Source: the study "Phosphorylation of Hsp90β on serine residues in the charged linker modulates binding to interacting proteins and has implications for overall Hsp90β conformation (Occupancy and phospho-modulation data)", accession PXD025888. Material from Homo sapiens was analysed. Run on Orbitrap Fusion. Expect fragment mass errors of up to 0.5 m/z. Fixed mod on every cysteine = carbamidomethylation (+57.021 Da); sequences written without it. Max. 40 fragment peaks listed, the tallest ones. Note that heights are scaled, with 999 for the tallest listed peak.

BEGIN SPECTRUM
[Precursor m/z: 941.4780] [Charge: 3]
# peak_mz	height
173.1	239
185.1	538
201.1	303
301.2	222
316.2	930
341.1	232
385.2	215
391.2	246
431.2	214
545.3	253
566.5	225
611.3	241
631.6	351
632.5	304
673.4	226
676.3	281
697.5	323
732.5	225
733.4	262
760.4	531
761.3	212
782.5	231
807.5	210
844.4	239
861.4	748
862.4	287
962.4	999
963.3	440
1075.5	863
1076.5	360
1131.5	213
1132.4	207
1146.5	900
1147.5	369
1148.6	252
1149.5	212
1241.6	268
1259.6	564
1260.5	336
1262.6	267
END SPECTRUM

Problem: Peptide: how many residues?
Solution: It contains 26 residues.

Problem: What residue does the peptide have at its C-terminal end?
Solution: Arginine (R).

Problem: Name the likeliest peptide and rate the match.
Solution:
#1 TAQFDISVASEIMAVLALTTSLEDMR[Label:13C(6)15N(4)]: very high

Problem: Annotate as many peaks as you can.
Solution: 962.4: y_8; 316.2: y_2; 1146.5: y_10; 1075.5: y_9; 861.4: y_7; 1259.6: y_11; 185.1: y_1; 760.4: y_6; 963.3: y_8 isotope; 1147.5: y_10 isotope; 1076.5: y_9 isotope; 1260.5: y_11 isotope; 697.5: b_13++; 676.3: b_6; 1241.6: y_11-H2O; 1262.6: b_12; 173.1: b_2; 844.4: b_8-H2O; 782.5: b_15++; 673.4: y_5; 301.2: b_3; 431.2: y_3 or y_7++; 1131.5: b_11-H2O; 761.3: y_6 isotope